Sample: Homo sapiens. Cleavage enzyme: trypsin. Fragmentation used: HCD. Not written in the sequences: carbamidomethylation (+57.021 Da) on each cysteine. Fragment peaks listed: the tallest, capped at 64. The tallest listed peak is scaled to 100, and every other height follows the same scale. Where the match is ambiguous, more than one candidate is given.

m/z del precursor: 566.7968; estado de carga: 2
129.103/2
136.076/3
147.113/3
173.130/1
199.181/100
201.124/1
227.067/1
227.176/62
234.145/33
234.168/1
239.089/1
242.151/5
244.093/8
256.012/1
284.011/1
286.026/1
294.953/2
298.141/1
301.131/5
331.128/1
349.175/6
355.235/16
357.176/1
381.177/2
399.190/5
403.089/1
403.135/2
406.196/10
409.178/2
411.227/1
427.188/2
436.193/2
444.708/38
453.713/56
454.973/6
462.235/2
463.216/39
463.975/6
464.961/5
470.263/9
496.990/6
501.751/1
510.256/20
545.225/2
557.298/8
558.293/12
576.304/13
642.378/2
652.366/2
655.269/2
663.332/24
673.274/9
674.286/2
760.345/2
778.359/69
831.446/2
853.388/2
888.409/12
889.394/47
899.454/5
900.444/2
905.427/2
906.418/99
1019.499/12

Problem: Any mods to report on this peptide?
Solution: Yes. On the peptide: deamidation on N9.

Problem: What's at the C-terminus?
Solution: Residue: lysine (K).

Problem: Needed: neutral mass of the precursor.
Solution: Result 1131.579 Da; calc: (m/z − 1.00728) × 2.

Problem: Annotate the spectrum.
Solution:
y1-H2O: 129.103
y1: 147.113
internal-SL-CO: 173.130
a2: 199.181
internal-SL: 201.124
b2: 227.176
y2: 234.145
internal-LQ: 242.151
internal-QD: 244.093
internal-QDS: 331.128
y3: 349.175
b3: 355.235
internal-LQD: 357.176
y4: 406.196
y9-H2O^2+: 444.708
y9^2+: 453.713
y5: 463.216
b4: 470.263
y10^2+: 510.256
b5: 557.298
y6: 576.304
b6-H2O: 652.366
y7: 663.332
y8-H2O: 760.345
y8: 778.359
y9-H2O: 888.409
y9-NH3: 889.394
b9: 899.454
y9: 906.418
y10: 1019.499

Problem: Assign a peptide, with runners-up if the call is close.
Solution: LLQDSLGGN[Deamidated]SK
Posterior probability: 99%
Competing matches: none in contention